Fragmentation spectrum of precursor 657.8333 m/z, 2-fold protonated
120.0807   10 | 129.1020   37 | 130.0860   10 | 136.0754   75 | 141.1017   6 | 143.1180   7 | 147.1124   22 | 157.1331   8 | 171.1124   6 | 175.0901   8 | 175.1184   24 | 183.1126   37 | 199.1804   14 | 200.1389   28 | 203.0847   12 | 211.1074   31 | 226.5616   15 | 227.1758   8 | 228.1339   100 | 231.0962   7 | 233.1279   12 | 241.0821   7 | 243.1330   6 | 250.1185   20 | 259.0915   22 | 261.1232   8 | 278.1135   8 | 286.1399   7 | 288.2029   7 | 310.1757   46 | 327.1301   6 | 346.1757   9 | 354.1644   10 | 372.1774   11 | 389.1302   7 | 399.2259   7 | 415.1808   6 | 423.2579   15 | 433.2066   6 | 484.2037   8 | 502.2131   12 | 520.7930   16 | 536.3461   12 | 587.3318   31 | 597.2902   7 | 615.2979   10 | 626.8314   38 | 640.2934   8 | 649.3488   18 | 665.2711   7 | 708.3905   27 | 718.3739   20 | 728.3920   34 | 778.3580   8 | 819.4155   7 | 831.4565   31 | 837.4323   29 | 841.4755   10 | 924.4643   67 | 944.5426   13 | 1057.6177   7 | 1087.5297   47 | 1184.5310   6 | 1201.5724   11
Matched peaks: 129.10 -> y1-H2O | 130.09 -> y1-NH3 | 136.08 -> Y immonium | 147.11 -> y1 | 199.18 -> int. LI-CO | 200.14 -> a2 | 211.11 -> b2-NH3 | 227.18 -> int. LI | 228.13 -> b2 | 250.12 -> int. NY-CO | 278.11 -> int. NY | 286.14 -> int. GDL | 310.18 -> y2 | 389.13 -> int. SEGD | 399.23 -> int. GDLI | 415.18 -> int. EGDL | 423.26 -> y3 | 536.35 -> y4 | 708.39 -> y6 | 819.42 -> y7-H2O | 837.43 -> y7 | 924.46 -> y8 | 1087.53 -> y9 | 1201.57 -> y10
Best candidate: LNYSEGDLIYK, 0.99
Modified residues: none; Formula: C60H91N13O20; Calculated monoisotopic mass: 1313.6503 Da; Precursor error: +1.3 ppm; Matched intensity: 55%; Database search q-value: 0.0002; Measured neutral mass: 1313.652 Da
Likely co-fragmented peptide: EELLIEQSNLK/2 at m/z 658.36, with 259.09 -> b2 | 372.18 -> b3 | 718.37 -> y6 | 831.46 -> y7 | 944.54 -> y8 | 1057.62 -> y9

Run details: The sample was obtained from Fervidobacterium pennivorans DSM 9078. The sample: strain: DSM 9078; genome: CP003260. Cleavage enzyme: trypsin. Instrument of acquisition: Orbitrap Exploris 480.